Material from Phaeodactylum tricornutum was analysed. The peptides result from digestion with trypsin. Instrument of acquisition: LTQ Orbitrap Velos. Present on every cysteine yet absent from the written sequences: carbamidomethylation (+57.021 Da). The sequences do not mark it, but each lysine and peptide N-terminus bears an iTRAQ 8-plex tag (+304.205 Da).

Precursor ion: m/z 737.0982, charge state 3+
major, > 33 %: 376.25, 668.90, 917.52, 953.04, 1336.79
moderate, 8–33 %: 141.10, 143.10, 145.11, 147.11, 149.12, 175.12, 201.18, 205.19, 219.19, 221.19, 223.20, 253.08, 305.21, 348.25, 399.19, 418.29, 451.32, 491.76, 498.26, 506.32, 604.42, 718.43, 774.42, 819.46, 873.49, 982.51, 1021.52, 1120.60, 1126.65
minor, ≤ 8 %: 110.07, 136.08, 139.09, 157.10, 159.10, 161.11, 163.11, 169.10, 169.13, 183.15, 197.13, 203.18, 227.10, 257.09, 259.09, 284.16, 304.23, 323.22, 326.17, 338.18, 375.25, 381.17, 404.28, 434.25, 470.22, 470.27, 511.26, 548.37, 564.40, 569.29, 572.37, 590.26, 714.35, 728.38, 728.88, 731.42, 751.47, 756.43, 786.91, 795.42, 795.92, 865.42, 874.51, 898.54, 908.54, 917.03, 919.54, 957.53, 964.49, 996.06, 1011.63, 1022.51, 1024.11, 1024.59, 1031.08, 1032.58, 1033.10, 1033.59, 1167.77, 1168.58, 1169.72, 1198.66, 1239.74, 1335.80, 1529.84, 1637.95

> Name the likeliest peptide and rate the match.
APVSDVPIDLFSGKR
Probability: 99%
Alternative assignments: none found

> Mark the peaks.
169.13 is internal PV-CO | 175.12 is y(1) | 197.13 is internal PV | 284.16 is internal PVS | 326.17 is internal PID | 348.25 is a(1) | 376.25 is b(1) | 399.19 is internal PVSD | 498.26 is internal PVSDV | 506.32 is y(6)^2 | 572.37 is b(3) | 668.90 is y(9)^2 | 718.43 is y(10)^2 | 731.42 is p-NH3^3 | 751.47 is y(4) | 756.43 is b(5)-H2O | 774.42 is b(5) | 819.46 is y(12)^2 | 873.49 is b(6) | 898.54 is y(5) | 917.52 is y(14)^2 | 1011.63 is y(6) | 1126.65 is y(7) | 1198.66 is b(9) | 1239.74 is y(8) | 1336.79 is y(9)

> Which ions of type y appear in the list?
y1, y4, y5, y6, y7, y8, y9, y10, y12 and y14.

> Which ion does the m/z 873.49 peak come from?
The peak at m/z 873.49 comes from b(6), that is, the first 6 residues (APVSDV), charge 1+.

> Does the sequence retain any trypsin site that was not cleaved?
1 in total, after K14.